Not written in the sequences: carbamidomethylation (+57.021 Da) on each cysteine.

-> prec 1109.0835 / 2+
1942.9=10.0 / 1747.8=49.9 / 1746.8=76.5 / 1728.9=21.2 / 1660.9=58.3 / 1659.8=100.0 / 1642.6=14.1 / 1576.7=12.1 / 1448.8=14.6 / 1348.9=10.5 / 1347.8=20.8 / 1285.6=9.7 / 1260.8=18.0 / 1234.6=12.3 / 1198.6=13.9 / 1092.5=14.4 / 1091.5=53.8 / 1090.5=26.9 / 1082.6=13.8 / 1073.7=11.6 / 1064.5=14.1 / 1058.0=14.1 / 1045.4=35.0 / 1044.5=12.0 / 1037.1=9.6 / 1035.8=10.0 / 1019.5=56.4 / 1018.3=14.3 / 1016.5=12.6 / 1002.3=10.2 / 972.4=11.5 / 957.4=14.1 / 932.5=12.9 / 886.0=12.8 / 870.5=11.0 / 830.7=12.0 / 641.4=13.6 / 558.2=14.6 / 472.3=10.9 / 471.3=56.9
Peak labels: 471.3 -> y4, 641.4 -> y6 +GL, 932.5 -> y8 +YQ, 1019.5 -> y9 +S, 1260.8 -> y11 +QI, 1347.8 -> y12 +S, 1659.8 -> y15 +PSQ, 830.7 -> y15²⁺, 558.2 -> b5, 870.5 -> b8 +PSQ, 957.4 -> b9 +S, 1198.6 -> b11 +QI, 1285.6 -> b12 +S, 1576.7 -> b14 +YQ, 1746.8 -> b16 +GL, 1942.9 -> b18 +PV, 1728.9 -> b16-H2O, 472.3 -> y4+i, 1348.9 -> y12+i, 1660.9 -> y15+i, 1747.8 -> b16+i
Potential peptides:
1) TKEAQPSQSQISYQGLPVQK | 99%
PTMs: none
Calculated mass: 2216.1437 Da
Precursor mass error: +3.9 ppm
Matched intensity: 65%
Order not shown by the fragments: T1-Q5, P6-Q8, Q10-I11, Y13-Q14, G15-L16, P17-V18, Q19-K20

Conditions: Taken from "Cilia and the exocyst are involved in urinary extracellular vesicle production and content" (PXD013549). In terms of species, the sample is from Canis lupus familiaris. Experimental condition: strain: MDCK; material: extracellular vesicles from conditioned medium; medium: MEM with 5% exosome-depleted FBS; extract: ultracentrifugation pellet, tryptic digest. Peptides were produced with trypsin as the protease. Source instrument: LTQ Orbitrap Elite. MS2 resolution: low (0.5 m/z tolerance).